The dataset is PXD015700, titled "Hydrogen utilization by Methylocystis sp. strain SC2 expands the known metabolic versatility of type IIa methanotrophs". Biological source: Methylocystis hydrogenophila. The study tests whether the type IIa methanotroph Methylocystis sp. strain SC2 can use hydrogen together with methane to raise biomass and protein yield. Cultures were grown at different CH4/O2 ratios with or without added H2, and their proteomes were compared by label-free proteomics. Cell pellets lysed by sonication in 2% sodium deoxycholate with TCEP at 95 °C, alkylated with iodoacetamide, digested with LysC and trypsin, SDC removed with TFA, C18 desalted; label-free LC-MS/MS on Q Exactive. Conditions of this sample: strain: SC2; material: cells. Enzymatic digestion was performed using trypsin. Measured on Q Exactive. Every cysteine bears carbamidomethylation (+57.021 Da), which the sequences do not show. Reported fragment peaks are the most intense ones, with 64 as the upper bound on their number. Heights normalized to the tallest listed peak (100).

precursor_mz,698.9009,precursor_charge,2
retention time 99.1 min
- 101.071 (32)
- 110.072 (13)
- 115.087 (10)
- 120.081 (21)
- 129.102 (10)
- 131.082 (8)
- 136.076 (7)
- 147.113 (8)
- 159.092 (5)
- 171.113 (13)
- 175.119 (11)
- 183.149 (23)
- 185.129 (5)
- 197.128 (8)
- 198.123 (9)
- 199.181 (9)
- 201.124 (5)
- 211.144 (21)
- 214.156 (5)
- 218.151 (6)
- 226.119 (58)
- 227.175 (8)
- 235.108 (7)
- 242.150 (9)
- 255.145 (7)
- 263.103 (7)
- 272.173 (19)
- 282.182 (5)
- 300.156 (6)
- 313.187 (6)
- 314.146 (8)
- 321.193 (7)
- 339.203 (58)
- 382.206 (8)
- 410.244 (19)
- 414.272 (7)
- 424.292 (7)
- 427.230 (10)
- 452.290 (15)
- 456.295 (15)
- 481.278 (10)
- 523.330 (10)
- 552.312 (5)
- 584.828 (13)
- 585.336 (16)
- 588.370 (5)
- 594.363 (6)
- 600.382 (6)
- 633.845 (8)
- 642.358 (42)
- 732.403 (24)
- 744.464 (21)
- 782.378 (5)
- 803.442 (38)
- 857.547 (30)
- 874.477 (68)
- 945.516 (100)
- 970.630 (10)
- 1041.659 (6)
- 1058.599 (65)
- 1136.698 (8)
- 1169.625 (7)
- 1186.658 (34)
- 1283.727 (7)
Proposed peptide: LPQLAAAFEALPR
Confidence: confident, 99%
Alternative assignments: none found
Mods: none; Calculated monoisotopic mass: 1395.7874 Da; Matched intensity: 73%; Protein: SulP family inorganic anion transporter (EHO51_03815, A0A3G8M4G6); Observed mass: 1395.787 Da; Residues the ladder does not order: A10-L11
Marked peaks: 101.071 = imm. Q; 120.081 = imm. F; 175.119 = y_1; 183.149 = a_2; 185.129 = internal LA; 198.123 = internal PQ-CO; 211.144 = b_2; 214.156 = internal QL-CO; 226.119 = internal PQ; 242.150 = internal QL; 255.145 = y_2-NH3; 272.173 = y_2; 282.182 = internal ALP; 313.187 = internal QLA; 321.193 = b_3-H2O; 339.203 = b_3; 424.292 = a_4; 452.290 = b_4; 456.295 = y_4; 481.278 = internal PQLAA; 552.312 = internal PQLAAA; 584.828 = y_11-H2O++; 585.336 = y_5; 594.363 = b_6; 633.845 = y_12-NH3++; 642.358 = y_12++; 732.403 = y_6; 803.442 = y_7; 874.477 = y_8; 945.516 = y_9; 1058.599 = y_10; 1169.625 = y_11-NH3; 1186.658 = y_11